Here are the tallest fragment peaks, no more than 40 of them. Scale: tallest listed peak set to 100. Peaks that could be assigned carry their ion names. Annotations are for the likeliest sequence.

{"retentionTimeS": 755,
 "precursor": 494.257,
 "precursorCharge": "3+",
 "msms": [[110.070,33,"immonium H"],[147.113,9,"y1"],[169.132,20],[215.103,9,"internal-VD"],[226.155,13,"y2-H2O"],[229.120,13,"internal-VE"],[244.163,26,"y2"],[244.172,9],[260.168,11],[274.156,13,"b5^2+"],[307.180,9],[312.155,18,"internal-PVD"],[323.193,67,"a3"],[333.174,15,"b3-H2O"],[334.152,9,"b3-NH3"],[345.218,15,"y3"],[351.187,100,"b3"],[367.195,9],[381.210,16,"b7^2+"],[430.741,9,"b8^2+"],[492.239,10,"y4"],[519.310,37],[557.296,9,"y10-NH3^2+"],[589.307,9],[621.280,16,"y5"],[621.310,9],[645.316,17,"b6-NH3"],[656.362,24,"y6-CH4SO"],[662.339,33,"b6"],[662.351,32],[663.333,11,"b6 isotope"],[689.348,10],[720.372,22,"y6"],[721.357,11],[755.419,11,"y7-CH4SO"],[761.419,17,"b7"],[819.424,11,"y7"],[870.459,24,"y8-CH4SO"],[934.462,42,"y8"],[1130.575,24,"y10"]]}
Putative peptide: RGHPVDVVEM(ox)TPK
Match confidence: 0.99
Chemical formula: C63H105N19O20S
Matched intensity: 79%
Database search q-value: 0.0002
Precursor neutral mass: 1479.749 Da
Order not shown by the fragments: R1-H3, P4-V5

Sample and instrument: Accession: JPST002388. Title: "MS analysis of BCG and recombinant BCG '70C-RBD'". Conditions of this sample: organism: Mycobacterium bovis BCG; medium: Sauton medium; extract: SDS-PAGE gel band, in-gel trypsin digest. Digestion protease: trypsin. Instrument = TripleTOF 5600.